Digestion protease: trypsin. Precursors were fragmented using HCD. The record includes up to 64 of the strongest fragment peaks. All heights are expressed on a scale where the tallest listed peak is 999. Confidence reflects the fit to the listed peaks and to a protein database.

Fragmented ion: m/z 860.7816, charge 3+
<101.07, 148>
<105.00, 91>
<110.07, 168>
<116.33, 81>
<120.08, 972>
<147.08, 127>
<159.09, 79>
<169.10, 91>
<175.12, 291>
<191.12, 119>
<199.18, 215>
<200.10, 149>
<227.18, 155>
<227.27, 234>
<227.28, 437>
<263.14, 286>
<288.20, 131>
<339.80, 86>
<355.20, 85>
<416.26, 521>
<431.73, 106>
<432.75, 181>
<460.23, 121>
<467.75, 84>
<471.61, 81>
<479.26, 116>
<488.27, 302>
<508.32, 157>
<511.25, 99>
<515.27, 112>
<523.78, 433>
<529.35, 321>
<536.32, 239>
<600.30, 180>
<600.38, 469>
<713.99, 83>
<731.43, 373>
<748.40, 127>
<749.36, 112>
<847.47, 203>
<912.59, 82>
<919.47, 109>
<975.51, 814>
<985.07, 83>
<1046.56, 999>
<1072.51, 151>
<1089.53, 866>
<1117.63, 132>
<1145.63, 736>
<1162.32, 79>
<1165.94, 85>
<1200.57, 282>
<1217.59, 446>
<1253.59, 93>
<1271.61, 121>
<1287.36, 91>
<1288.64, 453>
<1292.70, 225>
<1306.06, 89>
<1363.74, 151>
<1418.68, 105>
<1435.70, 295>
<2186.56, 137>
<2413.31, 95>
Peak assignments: 175.12 = y1 +R; 288.20 = y2 +L; 416.26 = y4 +GA; 529.35 = y5 +L; 600.38 = y6 +A; 731.43 = y7 +M; 1089.53 = y10 +NDE; 1217.59 = y11 +Q; 1288.64 = y12 +A; 1435.70 = y13 +F; 227.18 = b2 +LL; 536.32 = b5 +TAH; 748.40 = b7 +PD; 847.47 = b8 +V; 488.27 = b9(2+) +Q; 1046.56 = b10 +A; 523.78 = b10(2+); 1145.63 = b11 +V; 1292.70 = b12 +F; 1363.74 = b13 +A; 1072.51 = y10-NH3; 1200.57 = y11-NH3; 600.30 = y11-H2O(2+); 1271.61 = y12-NH3; 1418.68 = y13-NH3; 479.26 = b9-H2O(2+); 515.27 = b10-NH3(2+); 199.18 = a2; 508.32 = a5; 1117.63 = a11; 200.10 = internal-QA; 511.25 = internal-PDVQA; 101.07 = immonium Q; 110.07 = immonium H; 120.08 = immonium F
Leading candidate: LLTAHPDVQAVFAQNDEMALGALR (prob. 0.99)
Mods: none
Precursor mass error: +2.5 ppm
Cleavages seen: 16 of 23